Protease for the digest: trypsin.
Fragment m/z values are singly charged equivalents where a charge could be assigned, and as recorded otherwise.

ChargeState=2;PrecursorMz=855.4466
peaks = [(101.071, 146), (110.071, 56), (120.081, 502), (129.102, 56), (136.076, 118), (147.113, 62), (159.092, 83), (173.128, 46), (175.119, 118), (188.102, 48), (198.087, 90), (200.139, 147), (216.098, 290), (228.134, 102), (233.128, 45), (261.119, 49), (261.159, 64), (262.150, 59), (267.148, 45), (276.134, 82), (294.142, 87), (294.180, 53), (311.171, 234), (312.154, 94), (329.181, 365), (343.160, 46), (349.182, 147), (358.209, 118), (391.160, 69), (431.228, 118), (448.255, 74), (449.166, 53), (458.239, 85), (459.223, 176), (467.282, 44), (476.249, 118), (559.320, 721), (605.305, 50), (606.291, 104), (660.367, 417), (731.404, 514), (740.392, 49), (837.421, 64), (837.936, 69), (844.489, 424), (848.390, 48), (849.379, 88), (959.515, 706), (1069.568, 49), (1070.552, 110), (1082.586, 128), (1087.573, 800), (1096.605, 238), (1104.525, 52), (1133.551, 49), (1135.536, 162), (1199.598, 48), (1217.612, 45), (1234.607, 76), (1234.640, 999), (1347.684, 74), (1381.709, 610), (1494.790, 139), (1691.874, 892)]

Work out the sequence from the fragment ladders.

With m/z 855.4466 and charge 2+, the precursor has a neutral mass of 1708.879 Da.

y ions read from the C-terminal end; the starting point is water plus a proton (19.018):
y1 175.119: +156.101 = R
y2 262.150: +87.031 = S
y3 349.182: +87.032 = S
y5 559.320: +210.138 = a gap that could be L/I + P
y6 660.367: +101.047 = T
y7 731.404: +71.037 = A
y8 844.489: +113.085 = L/I
y9 959.515: +115.026 = D
y10 1087.573: +128.058 = Q
y11 1234.640: +147.067 = F
y12 1381.709: +147.069 = F
y13 1494.790: +113.081 = L/I
Intact peptide (MH+) less the final y ion: 215.10 = a gap that could be N + T, or Q + S

Beginning at a proton (1.007), read the b ions from the N-terminus:
b2 216.098: +215.091 = a gap that could be N + T, or Q + S
b3 329.181: +113.083 = L/I
b4 476.249: +147.068 = F

Result: (215.091 Da)LFFQDLAT(210.138 Da)SSR, incomplete where a mass is shown. Each L may be isoleucine.

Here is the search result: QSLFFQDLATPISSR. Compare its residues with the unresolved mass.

The gap of 215.091 is QS, calculated 215.091.
The gap of 210.138 is PI, calculated 210.137.
The peptide's calculated mass is 1708.878 Da.

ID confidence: very high
Annotated peaks: y11 1234.640; y10 1087.573; y5 559.320; y9 959.515; y12 1381.709; y7 731.404; imm. F 120.081; y8 844.489; y6 660.367; b3 329.181; b2 216.098; b3-H2O 311.171; b4-NH3 459.223; y3 349.182; a1 101.071; y13 1494.790; y1 175.119; b4 476.249; y10-NH3 1070.552; b5-NH3 606.291; b3-NH3 312.154; b2-H2O 198.087; b7-NH3 849.379; b4-H2O 458.239; int(FQ) 276.134; a4 448.255; int(FQD) 391.160; int(LF) 261.159; y2 262.150; b5-H2O 605.305; b10-H2O 1133.551; y10-H2O 1069.568; a2 188.102; b7-H2O 848.390; y11-NH3 1217.612